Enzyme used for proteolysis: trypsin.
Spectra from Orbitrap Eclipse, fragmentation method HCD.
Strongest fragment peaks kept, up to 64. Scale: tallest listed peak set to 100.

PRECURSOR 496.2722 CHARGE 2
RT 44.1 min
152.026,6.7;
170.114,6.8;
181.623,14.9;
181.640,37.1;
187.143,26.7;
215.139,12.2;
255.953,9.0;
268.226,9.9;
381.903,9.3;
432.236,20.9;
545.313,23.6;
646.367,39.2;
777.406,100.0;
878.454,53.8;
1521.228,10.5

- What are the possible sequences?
    ITMTLAWR (prob. 99%)

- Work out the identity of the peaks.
  y3+ +AWR at 432.236; y5+ +TL at 646.367; y6+ +M at 777.406; y7+ +T at 878.454; b2+ +IT at 215.139; a2+ at 187.143

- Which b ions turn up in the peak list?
  b2.

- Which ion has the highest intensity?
  Peak at m/z 777.406, assigned y6+: the last 6 residues (MTLAWR), charge 1+.

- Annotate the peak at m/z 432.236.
  Peak at m/z 432.236, assigned y3+: the last 3 residues (AWR), charge 1+.